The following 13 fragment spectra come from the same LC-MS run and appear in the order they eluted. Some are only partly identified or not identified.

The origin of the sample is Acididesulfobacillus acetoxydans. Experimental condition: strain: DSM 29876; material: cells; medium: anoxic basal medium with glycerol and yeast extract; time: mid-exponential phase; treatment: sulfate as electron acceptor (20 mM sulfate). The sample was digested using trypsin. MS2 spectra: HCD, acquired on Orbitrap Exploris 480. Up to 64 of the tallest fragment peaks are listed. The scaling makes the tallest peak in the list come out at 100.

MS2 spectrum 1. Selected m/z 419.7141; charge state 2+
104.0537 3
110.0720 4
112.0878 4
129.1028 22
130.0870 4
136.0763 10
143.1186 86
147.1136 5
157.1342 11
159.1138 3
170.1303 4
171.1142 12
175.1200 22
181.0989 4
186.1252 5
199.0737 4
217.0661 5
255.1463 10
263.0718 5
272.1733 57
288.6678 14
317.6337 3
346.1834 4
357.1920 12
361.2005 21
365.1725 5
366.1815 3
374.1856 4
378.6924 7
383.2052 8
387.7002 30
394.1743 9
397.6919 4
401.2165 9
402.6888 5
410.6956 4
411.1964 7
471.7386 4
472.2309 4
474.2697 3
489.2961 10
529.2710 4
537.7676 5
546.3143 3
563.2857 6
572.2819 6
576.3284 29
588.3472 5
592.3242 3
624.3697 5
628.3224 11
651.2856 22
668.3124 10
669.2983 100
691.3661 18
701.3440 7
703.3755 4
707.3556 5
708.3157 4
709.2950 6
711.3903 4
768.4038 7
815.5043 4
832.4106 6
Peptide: no confident match

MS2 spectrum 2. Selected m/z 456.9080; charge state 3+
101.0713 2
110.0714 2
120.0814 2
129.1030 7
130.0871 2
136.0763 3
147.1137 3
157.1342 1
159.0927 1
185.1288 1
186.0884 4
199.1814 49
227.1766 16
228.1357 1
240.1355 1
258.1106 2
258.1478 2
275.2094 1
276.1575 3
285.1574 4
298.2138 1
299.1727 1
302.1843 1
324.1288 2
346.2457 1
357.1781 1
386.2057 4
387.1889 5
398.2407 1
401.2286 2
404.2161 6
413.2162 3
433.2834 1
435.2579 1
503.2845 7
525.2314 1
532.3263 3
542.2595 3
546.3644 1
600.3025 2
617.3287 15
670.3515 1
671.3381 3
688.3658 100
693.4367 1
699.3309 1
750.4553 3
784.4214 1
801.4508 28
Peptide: ADHINTGQWAKK
Chance of being right: 0.85
Also possible: none
Monoisotopic mass: 1367.6946 Da
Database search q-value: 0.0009
Peptide ends: one end was not made by the enzyme
Peaks accounted for: 101.0713: immonium Q | 110.0714: immonium H | 129.1030: y(1)-H2O | 130.0871: y(1)-NH3 | 147.1137: y(1) | 159.0927: immonium W | 275.2094: y(2) | 324.1288: b(3) | 346.2457: y(3) | 532.3263: y(4)

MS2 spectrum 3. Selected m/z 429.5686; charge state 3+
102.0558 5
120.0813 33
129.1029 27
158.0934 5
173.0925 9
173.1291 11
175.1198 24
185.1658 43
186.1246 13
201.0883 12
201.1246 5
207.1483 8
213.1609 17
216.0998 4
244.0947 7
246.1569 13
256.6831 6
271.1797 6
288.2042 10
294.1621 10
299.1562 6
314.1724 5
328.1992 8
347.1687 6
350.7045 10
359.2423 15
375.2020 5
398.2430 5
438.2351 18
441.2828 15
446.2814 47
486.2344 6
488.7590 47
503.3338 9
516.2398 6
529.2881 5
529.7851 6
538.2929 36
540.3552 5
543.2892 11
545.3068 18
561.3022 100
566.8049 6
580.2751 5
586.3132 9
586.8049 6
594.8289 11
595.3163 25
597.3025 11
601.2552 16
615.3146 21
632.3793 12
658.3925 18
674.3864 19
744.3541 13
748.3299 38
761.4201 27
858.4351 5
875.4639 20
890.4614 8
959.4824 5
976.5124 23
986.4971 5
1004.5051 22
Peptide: AKQIVFNE(-h2o)EAR
Chance of being right: 0.35
Also possible: none
Peaks accounted for: 102.0558: immonium E | 120.0813: immonium F | 158.0934: y(1)-NH3 | 175.1198: y(1) | 246.1569: y(2) | 328.1992: b(3) | 375.2020: y(3) | 441.2828: b(4) | 486.2344: y(4) | 540.3552: b(5) | 959.4824: y(8)

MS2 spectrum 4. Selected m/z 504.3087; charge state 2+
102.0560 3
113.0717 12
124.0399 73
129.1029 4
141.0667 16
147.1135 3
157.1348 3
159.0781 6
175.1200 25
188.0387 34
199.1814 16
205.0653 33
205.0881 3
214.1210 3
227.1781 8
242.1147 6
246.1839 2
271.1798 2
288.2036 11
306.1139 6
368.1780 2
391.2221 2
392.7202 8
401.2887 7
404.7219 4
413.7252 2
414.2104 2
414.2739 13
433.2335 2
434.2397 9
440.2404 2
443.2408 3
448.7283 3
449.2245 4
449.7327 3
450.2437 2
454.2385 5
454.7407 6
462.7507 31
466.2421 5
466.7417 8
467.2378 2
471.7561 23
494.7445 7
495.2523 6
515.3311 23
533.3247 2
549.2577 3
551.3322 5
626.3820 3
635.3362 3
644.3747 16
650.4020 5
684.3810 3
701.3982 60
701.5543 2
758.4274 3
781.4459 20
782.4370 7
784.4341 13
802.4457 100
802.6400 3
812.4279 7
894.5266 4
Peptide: IIMVHPAVK
Chance of being right: 0.90
Also possible: none
Monoisotopic mass: 1006.5998 Da
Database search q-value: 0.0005
Peptide ends: one end was not made by the enzyme
Peaks accounted for: 129.1029: y(1)-H2O | 147.1135: y(1) | 199.1814: a(2) | 227.1781: b(2) | 246.1839: y(2) | 391.2221: y(7)^2 | 414.2739: y(4) | 551.3322: y(5) | 650.4020: y(6) | 781.4459: y(7) | 894.5266: y(8)

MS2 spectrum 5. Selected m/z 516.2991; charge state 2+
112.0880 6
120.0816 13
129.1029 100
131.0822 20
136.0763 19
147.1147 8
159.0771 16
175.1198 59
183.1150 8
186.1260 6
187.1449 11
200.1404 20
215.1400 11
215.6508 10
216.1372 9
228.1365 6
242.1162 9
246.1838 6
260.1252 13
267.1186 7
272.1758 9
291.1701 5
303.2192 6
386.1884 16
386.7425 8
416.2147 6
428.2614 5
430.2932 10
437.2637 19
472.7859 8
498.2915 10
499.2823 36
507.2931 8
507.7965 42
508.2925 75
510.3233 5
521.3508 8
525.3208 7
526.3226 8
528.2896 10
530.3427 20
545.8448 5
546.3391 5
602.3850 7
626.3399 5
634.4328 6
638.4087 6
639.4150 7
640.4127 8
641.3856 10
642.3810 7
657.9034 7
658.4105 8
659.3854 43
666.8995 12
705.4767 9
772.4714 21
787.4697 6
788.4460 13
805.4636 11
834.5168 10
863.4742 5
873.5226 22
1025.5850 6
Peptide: SATLEQVKR
Chance of being right: 0.99
Also possible: none
Monoisotopic mass: 1030.5771 Da
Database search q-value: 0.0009
Peptide ends: one end was not made by the enzyme
Peaks accounted for: 112.0880: immonium R-NH3 | 131.0822: a(2) | 159.0771: b(2) | 175.1198: y(1) | 242.1162: b(3)-H2O | 260.1252: b(3) | 303.2192: y(2) | 386.7425: y(6)^2 | 428.2614: y(7)-H2O^2 | 437.2637: y(7)^2 | 472.7859: y(8)^2 | 507.2931: prec-H2O^2 | 530.3427: y(4) | 659.3854: y(5) | 772.4714: y(6) | 873.5226: y(7)

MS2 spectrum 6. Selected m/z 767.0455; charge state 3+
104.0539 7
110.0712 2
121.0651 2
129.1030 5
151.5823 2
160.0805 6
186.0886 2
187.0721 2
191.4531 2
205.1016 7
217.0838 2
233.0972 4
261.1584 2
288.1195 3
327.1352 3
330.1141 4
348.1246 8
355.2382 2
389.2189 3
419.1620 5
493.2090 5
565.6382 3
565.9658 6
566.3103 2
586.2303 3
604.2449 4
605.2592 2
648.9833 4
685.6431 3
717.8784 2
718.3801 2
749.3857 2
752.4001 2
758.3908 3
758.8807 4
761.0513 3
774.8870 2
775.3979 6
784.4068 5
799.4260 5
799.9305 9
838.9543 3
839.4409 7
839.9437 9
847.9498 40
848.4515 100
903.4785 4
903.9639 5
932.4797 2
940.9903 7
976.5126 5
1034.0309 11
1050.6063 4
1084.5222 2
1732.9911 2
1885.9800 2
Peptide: MTDAGQPPQAEATRQ(deam)DVLGANK
Chance of being right: 0.40
Also possible: MTDAGQPPQ(deam)AEATRQDVLGANK, probability 0.35
These differ only in where the modification sits.
Peaks accounted for, taking the likeliest candidate: 104.0539: immonium M | 129.1030: y(1)-H2O | 186.0886: internal GQ | 187.0721: internal DA | 205.1016: a(2) | 217.0838: internal TD | 233.0972: b(2) | 261.1584: y(2) | 288.1195: internal TDA | 330.1141: b(3)-H2O | 348.1246: b(3) | 389.2189: y(4) | 419.1620: b(4) | 586.2303: b(6)-H2O | 604.2449: b(6) | 761.0513: prec-H2O^3 | 799.9305: y(15)^2 | 839.4409: y(16)-H2O^2 | 839.9437: y(16)-NH3^2 | 848.4515: y(16)^2 | 903.4785: y(17)-H2O^2 | 903.9639: y(17)-NH3^2 | 932.4797: y(18)-NH3^2 | 940.9903: y(18)^2 | 976.5126: y(19)^2 | 1034.0309: y(20)^2 | 1084.5222: y(21)^2

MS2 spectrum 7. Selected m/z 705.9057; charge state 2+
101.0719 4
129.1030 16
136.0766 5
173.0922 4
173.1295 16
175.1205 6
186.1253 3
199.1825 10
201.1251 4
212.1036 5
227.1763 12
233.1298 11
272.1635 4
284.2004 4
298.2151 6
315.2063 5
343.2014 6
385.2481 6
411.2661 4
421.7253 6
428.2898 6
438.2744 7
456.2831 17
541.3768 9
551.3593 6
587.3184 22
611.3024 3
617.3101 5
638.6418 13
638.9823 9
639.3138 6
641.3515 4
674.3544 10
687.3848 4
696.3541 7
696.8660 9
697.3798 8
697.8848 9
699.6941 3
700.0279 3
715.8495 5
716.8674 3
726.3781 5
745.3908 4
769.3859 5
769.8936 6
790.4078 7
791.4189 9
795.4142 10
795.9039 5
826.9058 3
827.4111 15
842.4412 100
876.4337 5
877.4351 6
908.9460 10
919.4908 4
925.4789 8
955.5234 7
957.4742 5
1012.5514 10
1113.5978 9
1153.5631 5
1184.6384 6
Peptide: LLATGLPASPGAASGK
Chance of being right: 0.99
Also possible: none
Monoisotopic mass: 1409.7878 Da
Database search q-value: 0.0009
Peptide ends: one end was not made by the enzyme
Peaks accounted for: 129.1030: y(1)-H2O | 173.0922: internal AT | 186.1253: y(2)-H2O | 199.1825: a(2) | 227.1763: b(2) | 272.1635: internal TGL | 298.2151: b(3) | 343.2014: internal LATG | 421.7253: y(10)^2 | 428.2898: a(5) | 438.2744: b(5)-H2O | 456.2831: b(5) | 551.3593: b(6)-H2O | 587.3184: y(7) | 674.3544: y(8) | 745.3908: y(9) | 842.4412: y(10) | 955.5234: y(11) | 1012.5514: y(12) | 1113.5978: y(13) | 1184.6384: y(14)

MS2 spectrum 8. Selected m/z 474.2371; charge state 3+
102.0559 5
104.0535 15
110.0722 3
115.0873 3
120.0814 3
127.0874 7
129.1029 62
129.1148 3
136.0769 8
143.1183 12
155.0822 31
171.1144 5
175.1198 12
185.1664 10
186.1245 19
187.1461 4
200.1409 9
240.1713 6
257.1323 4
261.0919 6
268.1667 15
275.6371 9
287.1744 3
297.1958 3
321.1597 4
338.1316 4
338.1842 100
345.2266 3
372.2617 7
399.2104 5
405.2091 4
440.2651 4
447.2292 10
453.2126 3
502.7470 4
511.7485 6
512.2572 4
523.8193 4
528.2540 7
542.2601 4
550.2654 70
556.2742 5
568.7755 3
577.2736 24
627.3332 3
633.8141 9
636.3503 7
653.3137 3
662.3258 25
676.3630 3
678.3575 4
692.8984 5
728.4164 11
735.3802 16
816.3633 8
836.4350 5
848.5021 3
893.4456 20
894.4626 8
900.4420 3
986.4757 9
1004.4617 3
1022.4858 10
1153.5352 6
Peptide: PGIMEGTGKPDYR
Chance of being right: 0.99
Also possible: none
Monoisotopic mass: 1419.6816 Da
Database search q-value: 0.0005
Peptide ends: one end was not made by the enzyme
Peaks accounted for: 102.0559: immonium E | 104.0535: immonium M | 127.0874: a(2) | 129.1148: immonium R | 136.0769: immonium Y | 143.1183: internal GI-CO | 155.0822: b(2) | 171.1144: internal GI | 175.1198: y(1) | 186.1245: internal GK | 240.1713: a(3) | 261.0919: internal ME | 268.1667: b(3) | 275.6371: y(4)^2 | 287.1744: internal TGK | 321.1597: y(2)-NH3 | 338.1842: y(2) | 399.2104: b(4) | 447.2292: y(8)^2 | 453.2126: y(3) | 502.7470: y(9)-H2O^2 | 511.7485: y(9)^2 | 528.2540: b(5) | 542.2601: b(11)^2 | 550.2654: y(4) | 577.2736: y(10)^2 | 633.8141: y(11)^2 | 653.3137: y(12)-H2O^2 | 662.3258: y(12)^2 | 678.3575: y(5) | 735.3802: y(6) | 836.4350: y(7) | 893.4456: y(8) | 1022.4858: y(9) | 1153.5352: y(10)

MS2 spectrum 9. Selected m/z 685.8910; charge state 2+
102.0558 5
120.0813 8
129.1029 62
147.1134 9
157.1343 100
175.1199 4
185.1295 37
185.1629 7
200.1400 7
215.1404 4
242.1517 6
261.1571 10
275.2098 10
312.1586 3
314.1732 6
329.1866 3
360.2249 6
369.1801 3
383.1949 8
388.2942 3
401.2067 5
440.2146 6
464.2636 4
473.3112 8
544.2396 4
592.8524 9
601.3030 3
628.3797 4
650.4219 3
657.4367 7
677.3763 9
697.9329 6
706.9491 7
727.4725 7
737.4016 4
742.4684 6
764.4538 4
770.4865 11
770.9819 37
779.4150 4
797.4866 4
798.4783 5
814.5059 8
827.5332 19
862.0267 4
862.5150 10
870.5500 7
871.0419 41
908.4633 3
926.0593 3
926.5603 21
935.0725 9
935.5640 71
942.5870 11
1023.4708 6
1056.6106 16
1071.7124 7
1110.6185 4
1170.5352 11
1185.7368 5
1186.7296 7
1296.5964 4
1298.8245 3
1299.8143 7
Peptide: DAKNDGIAILVGGK
Chance of being right: 0.90
Also possible: none
Monoisotopic mass: 1369.7565 Da
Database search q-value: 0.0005
Peptide ends: one end was not made by the enzyme
Peaks accounted for: 129.1029: y(1)-H2O | 147.1134: y(1) | 261.1571: y(3) | 360.2249: y(4) | 473.3112: y(5) | 544.2396: b(5) | 592.8524: y(12)^2 | 628.3797: y(13)^2 | 657.4367: y(7) | 677.3763: prec-NH3^2 | 827.5332: y(9) | 1056.6106: y(11) | 1110.6185: b(11)

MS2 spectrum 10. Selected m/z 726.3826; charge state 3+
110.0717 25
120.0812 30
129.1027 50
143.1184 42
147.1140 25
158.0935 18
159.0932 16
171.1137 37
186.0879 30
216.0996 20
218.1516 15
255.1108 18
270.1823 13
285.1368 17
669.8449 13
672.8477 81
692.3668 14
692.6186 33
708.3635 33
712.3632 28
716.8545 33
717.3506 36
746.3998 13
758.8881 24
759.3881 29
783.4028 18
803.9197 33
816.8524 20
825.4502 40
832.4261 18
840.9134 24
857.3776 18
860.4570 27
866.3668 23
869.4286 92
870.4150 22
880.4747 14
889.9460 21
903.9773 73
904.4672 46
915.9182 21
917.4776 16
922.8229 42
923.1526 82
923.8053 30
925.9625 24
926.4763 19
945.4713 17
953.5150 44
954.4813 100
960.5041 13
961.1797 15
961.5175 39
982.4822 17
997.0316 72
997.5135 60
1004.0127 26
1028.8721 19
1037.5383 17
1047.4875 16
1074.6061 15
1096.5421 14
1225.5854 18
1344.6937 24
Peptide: GLVGLGDNLLEVKD(-h2o)HGEQSSK
Chance of being right: 0.25
Also possible: GLVGLGDNLLEVKDHGEQSS(-h2o)K, probability 0.20; GLVGLGDNLLEVKDHGEQS(-h2o)SK, probability 0.20; GLVGLGDNLLEVKDHGE(-h2o)QSSK, probability 0.15
These differ only in where the modification sits.
Peaks accounted for, taking the likeliest candidate: 110.0717: immonium H | 129.1027: y(1)-H2O | 143.1184: a(2) | 147.1140: y(1) | 171.1137: b(2) | 270.1823: b(3) | 669.8449: y(12)^2 | 708.3635: b(8)-H2O | 783.4028: y(14)^2 | 840.9134: y(15)^2 | 869.4286: y(16)^2 | 925.9625: y(17)^2 | 945.4713: y(18)-H2O^2 | 954.4813: y(18)^2 | 1004.0127: y(19)^2 | 1096.5421: y(10) | 1225.5854: y(11)

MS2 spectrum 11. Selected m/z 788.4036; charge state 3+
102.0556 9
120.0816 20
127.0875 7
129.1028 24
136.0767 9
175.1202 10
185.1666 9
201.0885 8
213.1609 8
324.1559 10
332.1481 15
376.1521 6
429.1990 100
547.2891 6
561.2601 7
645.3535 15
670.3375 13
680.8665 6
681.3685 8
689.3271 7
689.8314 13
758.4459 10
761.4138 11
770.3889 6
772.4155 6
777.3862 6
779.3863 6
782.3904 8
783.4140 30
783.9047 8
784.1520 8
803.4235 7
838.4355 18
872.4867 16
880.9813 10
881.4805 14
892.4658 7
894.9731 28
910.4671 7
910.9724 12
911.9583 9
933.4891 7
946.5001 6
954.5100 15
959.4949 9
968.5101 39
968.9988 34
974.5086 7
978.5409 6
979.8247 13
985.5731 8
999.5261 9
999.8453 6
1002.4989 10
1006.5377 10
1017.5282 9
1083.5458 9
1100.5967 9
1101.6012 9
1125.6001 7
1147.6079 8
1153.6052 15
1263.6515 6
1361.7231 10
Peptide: AEMEKKGLDPYDINIEELVR isolated at M+1
Chance of being right: 0.90
Also possible: none
Monoisotopic mass: 2361.1886 Da
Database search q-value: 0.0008
Peaks accounted for: 102.0556: immonium E | 136.0767: immonium Y | 175.1202: y(1) | 201.0885: b(2) | 645.3535: y(5) | 680.8665: y(11)^2 | 681.3685: y(11)^2 M+1 | 689.3271: b(12)^2 | 689.8314: b(12)^2 M+1 | 758.4459: y(6) | 782.3904: prec-NH3^3 | 872.4867: y(7) | 974.5086: a(9) | 985.5731: y(8) | 1002.4989: b(9) | 1100.5967: y(9) | 1101.6012: y(9) M+1 | 1263.6515: y(10)

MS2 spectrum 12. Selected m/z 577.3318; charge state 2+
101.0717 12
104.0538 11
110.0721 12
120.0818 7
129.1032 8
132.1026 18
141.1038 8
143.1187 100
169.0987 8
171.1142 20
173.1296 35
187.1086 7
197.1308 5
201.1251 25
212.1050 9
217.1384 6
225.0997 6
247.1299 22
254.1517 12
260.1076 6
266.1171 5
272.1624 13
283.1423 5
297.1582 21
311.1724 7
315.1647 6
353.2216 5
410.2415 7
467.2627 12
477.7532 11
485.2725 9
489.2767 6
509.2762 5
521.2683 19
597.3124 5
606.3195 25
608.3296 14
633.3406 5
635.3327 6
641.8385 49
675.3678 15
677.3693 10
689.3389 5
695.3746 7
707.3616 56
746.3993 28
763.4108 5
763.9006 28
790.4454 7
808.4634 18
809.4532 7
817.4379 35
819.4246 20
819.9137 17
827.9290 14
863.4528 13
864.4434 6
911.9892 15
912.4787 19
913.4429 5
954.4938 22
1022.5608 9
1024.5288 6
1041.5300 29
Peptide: VPTPNVSLVDL
Chance of being right: 0.90
Also possible: none
Monoisotopic mass: 1152.6390 Da
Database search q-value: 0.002
Peptide ends: one end was not made by the enzyme
Peaks accounted for: 132.1026: y(1) | 197.1308: b(2) | 247.1299: y(2) | 509.2762: b(5) | 677.3693: b(7)-H2O | 695.3746: b(7) | 790.4454: b(8)-H2O | 808.4634: b(8) | 1022.5608: b(10)

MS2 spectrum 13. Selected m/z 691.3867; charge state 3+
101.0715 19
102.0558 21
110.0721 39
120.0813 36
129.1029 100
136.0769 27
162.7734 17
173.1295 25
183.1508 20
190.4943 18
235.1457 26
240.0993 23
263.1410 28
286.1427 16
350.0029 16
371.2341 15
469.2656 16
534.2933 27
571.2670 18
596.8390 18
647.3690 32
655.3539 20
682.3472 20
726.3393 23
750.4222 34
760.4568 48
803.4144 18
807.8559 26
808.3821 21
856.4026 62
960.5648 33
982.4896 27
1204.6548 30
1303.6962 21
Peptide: QQLGDLIVDESIILSDGKK isolated at M+1
Chance of being right: 0.90
Also possible: none
Monoisotopic mass: 2070.1208 Da
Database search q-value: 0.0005
Peaks accounted for: 101.0715: a(1) | 102.0558: immonium E | 129.1029: y(1)-H2O | 240.0993: b(2)-NH3 | 534.2933: y(5) | 647.3690: y(6) | 655.3539: b(6) | 750.4222: b(7)-H2O | 760.4568: y(7) | 960.5648: y(9) | 1204.6548: y(11) | 1303.6962: y(12)